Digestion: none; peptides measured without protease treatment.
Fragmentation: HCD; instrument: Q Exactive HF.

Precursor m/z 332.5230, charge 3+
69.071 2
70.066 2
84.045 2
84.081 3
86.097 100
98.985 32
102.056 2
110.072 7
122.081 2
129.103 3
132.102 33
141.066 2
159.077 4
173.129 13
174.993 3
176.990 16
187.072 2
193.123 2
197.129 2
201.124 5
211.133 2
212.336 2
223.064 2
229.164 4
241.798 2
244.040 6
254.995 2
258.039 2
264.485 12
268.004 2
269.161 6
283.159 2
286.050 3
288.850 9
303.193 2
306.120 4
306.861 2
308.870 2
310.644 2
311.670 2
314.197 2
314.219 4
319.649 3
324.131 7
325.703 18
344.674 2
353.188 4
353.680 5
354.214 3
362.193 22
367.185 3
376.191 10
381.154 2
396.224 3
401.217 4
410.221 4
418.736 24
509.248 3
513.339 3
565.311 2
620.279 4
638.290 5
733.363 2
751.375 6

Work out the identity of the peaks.
imm. L/I 86.097, y1+ 132.102, b7++ 376.191, b3+ 324.131, imm. H 110.072, b7+ 751.375, b6+ 638.290, b6-H2O+ 620.279, a2+ 159.077, b3-H2O+ 306.120, b6++ 319.649, imm. K-NH3 84.081, b5+ 509.248, b7-H2O++ 367.185, b2+ 187.072, b6-H2O++ 310.644, imm. E 102.056, b7-H2O+ 733.363, b4+ 381.154, imm. E-H2O 84.045

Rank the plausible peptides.
1) GEHGKEILL (prob. 95%)

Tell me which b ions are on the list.
b2, b3, b4, b5, b6 and b7.

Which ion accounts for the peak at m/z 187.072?
The ion b2+ gives the peak at m/z 187.072; it corresponds to the first 2 residues (GE), charge 1+.

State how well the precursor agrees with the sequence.
Since the calculated m/z is 332.5222, the error works out to +2.4 ppm.